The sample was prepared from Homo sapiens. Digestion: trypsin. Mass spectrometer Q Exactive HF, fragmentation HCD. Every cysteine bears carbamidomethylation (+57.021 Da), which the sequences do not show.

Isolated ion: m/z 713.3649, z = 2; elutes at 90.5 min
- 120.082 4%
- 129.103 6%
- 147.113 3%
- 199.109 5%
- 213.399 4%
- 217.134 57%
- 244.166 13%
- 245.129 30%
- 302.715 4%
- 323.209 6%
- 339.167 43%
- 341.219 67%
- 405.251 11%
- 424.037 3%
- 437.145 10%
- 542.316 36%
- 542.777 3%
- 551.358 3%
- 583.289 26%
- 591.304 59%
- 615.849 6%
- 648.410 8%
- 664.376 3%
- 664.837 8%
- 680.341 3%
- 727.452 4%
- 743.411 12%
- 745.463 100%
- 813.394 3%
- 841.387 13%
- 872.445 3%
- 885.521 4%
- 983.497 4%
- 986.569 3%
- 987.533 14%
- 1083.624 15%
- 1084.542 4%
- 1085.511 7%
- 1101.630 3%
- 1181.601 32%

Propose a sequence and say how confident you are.
PFPTGT(ph)PPPLPPK
P(correct): 98%
Other contenders: nothing close

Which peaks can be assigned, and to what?
147.113  y1
244.166  y2
341.219  y3
551.358  y5
648.410  y6
745.463  y7
983.497  y9
1084.542  y10
542.777  y10^2
1181.601  y11
591.304  y11^2
664.837  y12^2
245.129  b2
1085.511  b10
129.103  y1-18
323.209  y3-18
885.521  y9-98
986.569  y10-98
1083.624  y11-98
542.316  y11-98^2
615.849  y12-98^2
583.289  b6-98
680.341  b7-98
987.533  b10-98
217.134  a2
664.376  p-98^2
199.109  internal PT
405.251  internal PPPL
437.145  internal PTGT(ph)
120.082  Imm-F

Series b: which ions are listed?
b2 and b10.

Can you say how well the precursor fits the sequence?
Computed m/z 713.3625, giving +3.3 ppm error.

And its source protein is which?
SH3-containing GRB2-like protein 3-interacting protein 1 (SGIP1, Q9BQI5), residues 242 to 254.